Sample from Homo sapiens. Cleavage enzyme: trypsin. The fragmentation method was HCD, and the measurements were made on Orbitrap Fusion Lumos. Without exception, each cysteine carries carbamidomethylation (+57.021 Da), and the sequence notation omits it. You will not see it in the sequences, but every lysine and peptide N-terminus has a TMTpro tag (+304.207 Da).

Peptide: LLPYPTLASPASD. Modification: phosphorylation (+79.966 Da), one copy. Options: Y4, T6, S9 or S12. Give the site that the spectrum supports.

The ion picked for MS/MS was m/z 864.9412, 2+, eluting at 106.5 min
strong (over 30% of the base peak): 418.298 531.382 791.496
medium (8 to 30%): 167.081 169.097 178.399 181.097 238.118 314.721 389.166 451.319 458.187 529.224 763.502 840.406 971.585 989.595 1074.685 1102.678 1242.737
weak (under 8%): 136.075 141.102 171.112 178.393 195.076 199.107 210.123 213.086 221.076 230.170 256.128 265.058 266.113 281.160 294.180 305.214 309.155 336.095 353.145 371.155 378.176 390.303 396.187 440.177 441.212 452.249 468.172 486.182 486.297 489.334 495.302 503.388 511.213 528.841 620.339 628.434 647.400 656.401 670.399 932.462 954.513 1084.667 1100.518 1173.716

The position is S9, as in LLPYPTLAS(ph)PASD. The modification must be on S9, not on T6, to fit b6 at 989.595, b7 at 1102.678 and b8 at 1173.716. Compatible with y2 at 221.076 and y4 at 389.166: S9. Not compatible: S12. The evidence from b4 at 791.496, b6 at 989.595 and b7 at 1102.678 fits S9 and not Y4.

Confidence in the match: 99%
Marked peaks:
- 221.076: y2
- 389.166: y4
- 418.298: b1
- 531.382: b2
- 628.434: b3
- 791.496: b4
- 989.595: b6
- 1102.678: b7
- 1173.716: b8
- 371.155: y4-H2O
- 458.187: y5-H3PO4
- 529.224: y6-H3PO4
- 840.406: y9-H3PO4
- 1100.518: y11-H3PO4
- 971.585: b6-H2O
- 1084.667: b7-H2O
- 1242.737: b9-H3PO4
- 390.303: a1
- 503.388: a2
- 763.502: a4
- 1074.685: a7
- 141.102: internal PA-CO
- 169.097: internal PA
- 171.112: internal PT-CO
- 181.097: internal PT-H2O
- 199.107: internal PT
- 238.118: internal PAS-H2O
- 256.128: internal PAS
- 265.058: internal S(ph)P
- 336.095: internal AS(ph)P
- 136.075: Imm-Y
- 305.214: cleaved tag